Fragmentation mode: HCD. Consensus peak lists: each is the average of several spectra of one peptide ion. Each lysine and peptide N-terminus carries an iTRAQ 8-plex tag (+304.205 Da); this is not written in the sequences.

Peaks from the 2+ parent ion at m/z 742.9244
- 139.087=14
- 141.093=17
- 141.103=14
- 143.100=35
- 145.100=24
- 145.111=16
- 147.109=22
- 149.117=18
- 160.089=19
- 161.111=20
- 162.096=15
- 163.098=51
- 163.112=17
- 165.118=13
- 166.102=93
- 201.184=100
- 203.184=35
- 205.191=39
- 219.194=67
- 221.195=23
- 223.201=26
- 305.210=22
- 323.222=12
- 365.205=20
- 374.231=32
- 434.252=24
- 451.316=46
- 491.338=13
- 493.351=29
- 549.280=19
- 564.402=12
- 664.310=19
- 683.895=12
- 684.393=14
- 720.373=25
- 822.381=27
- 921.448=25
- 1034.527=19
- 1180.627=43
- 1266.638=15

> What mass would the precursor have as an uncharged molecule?
The m/z less the proton mass (1.00728), all multiplied by 2, is 1483.834 Da.

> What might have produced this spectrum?
#1 EDDSAVIK: 0.99

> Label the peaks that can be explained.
{"tag ion": 305.21, "b1": 434.25, "y1": 451.32, "b2": 549.28, "y2": 564.40, "b3": 664.31, "b5": 822.38, "b6": 921.45, "b7": 1034.53}

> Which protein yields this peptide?
L-threonate dehydrogenase (ltnD, Q46888), residues 283 to 290.